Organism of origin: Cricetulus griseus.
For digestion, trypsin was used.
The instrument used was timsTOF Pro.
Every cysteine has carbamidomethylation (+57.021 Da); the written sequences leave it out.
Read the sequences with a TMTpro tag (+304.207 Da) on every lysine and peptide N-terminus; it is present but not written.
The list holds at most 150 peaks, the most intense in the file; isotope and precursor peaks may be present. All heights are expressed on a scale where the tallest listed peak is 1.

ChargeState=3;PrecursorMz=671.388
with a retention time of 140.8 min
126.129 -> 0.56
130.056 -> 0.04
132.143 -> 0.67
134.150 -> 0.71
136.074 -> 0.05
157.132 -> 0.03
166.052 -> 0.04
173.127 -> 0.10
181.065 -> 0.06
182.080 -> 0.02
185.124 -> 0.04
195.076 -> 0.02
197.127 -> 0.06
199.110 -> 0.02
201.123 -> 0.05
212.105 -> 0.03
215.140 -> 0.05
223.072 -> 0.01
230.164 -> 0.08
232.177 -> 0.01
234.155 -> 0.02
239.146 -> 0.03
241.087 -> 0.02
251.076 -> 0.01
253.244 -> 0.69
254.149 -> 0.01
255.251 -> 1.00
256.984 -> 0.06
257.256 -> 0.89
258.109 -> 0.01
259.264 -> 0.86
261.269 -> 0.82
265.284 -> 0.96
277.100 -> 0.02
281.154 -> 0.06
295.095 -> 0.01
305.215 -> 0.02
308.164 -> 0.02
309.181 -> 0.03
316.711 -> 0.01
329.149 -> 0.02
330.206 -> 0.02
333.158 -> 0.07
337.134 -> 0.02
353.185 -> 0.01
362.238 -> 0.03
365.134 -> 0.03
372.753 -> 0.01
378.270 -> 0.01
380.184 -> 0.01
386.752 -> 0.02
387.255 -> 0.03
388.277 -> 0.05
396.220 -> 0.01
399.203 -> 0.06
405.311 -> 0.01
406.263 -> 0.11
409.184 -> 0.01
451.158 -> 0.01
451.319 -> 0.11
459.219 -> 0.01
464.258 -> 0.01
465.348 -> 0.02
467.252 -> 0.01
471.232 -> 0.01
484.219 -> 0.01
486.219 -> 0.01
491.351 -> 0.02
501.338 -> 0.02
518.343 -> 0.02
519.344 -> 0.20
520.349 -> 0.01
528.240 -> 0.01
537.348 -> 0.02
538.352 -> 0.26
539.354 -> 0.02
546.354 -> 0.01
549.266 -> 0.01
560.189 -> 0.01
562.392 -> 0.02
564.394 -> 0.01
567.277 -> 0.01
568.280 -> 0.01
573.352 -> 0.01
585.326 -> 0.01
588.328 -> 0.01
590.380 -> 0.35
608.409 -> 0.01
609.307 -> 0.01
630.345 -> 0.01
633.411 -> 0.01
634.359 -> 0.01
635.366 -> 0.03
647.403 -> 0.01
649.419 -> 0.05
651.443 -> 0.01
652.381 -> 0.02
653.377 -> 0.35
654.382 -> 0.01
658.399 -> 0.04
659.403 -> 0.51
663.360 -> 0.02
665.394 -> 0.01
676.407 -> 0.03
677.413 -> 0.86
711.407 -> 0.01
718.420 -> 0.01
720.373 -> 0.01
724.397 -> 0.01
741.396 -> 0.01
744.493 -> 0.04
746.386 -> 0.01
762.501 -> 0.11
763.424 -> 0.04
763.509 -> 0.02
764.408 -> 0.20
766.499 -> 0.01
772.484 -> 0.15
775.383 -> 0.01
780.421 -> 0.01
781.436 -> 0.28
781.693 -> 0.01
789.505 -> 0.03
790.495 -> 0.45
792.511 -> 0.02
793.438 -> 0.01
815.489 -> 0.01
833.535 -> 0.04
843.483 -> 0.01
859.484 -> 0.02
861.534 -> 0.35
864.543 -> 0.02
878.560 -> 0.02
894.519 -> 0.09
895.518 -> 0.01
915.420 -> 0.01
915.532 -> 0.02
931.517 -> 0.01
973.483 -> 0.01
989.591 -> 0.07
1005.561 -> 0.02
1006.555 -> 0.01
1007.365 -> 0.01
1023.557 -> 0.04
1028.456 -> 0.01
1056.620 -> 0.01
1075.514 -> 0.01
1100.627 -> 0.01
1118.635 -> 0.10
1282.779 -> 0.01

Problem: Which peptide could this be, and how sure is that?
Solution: TLASLAQELQDSK
Probability correct: 0.99

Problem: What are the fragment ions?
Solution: 126.129 reporter ion; 132.143 reporter ion; 134.150 reporter ion; 305.215 cleaved tag; 378.270 a1; 406.263 b1; 451.319 y1; 486.219 int ELQD; 491.351 a2; 501.338 b2-H2O; 519.344 b2; 520.349 b2 13C; 538.352 y2; 539.354 y2 13C; 562.392 a3; 590.380 b3; 635.366 y3-H2O; 649.419 a4; 653.377 y3; 654.382 y3 13C; 659.403 b4-H2O; 677.413 b4; 762.501 a5; 763.424 y4-H2O; 763.509 a5 13C; 764.408 y4-NH3; 772.484 b5-H2O; 781.436 y4; 790.495 b5; 833.535 a6; 861.534 b6; 894.519 y5; 895.518 y5 13C; 989.591 b7; 1023.557 y6; 1100.627 b8-H2O; 1118.635 b8

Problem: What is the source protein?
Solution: FYVE and coiled-coil domain-containing protein 1 (I79_015451, G3HWT7), residues 935 to 947 (shared; other genes: 2).

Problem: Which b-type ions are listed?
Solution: b1, b2, b3, b4, b5, b6, b7 and b8.